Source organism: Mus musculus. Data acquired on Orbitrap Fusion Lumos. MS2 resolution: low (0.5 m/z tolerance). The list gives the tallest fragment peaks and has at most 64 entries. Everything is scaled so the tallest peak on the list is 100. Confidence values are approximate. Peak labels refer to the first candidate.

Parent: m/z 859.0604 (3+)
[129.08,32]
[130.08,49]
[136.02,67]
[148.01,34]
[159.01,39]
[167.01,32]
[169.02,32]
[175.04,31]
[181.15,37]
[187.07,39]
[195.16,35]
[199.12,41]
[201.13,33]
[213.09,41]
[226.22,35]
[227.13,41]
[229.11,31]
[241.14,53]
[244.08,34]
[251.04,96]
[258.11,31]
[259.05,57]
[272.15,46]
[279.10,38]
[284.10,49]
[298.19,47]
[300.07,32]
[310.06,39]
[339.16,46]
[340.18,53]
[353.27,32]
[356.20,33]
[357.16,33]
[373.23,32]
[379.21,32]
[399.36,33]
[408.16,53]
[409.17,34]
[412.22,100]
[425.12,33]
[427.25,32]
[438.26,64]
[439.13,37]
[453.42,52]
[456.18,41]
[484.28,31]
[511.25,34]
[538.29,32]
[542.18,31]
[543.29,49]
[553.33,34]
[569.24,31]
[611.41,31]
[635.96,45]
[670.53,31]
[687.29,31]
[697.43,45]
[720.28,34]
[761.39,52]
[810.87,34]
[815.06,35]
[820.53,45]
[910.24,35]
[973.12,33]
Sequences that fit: no reliable match
Precursor neutral mass: 2574.159 Da